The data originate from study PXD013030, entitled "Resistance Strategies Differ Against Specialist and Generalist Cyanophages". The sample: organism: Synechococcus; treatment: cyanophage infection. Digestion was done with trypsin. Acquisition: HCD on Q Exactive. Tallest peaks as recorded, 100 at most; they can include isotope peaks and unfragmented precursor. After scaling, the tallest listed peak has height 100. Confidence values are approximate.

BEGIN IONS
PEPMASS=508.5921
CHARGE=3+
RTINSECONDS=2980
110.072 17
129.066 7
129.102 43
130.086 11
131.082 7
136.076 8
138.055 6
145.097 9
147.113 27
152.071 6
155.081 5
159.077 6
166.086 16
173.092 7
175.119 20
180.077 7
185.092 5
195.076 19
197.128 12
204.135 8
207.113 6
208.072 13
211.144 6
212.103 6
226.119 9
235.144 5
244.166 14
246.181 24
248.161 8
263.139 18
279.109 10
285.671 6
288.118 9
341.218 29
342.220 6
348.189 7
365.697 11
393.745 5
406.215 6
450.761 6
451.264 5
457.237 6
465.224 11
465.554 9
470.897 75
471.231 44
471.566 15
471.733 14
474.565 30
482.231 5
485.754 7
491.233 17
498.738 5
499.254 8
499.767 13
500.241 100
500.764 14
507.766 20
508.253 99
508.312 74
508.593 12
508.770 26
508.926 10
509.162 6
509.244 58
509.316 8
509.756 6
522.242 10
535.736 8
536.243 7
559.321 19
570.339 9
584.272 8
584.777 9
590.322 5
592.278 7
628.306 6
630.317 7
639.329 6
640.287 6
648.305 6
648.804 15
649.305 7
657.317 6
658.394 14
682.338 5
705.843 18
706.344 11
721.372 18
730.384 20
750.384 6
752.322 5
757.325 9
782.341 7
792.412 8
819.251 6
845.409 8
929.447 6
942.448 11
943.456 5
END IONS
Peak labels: 470.897: y12 3+, 471.231: y12 3+ 13C, 129.102: y1-H2O, 341.218: y3, 147.113: y1, 705.843: y12 2+, 110.072: H immonium, 471.566: y12 3+ 13C2, 648.804: y11-NH3 2+, 244.166: y2, 508.593: precursor 3+, 130.086: y1-NH3, 706.344: y12 2+ 13C, 465.224: y8 2+, 508.926: precursor 3+ 13C, 584.777: y10-NH3 2+, 845.409: b7, 136.076: Y immonium, 592.278: b10 2+, 649.305: y11-NH3 2+ 13C, 657.317: y11 2+, 929.447: y8, 648.305: y11-H2O 2+, 211.144: b2, 342.220: y3 13C, 235.144: y4 2+, 451.264: y4-H2O
Plausible peptides: {"LPQQQYSGH[Oxidation]QPPK": "weak"}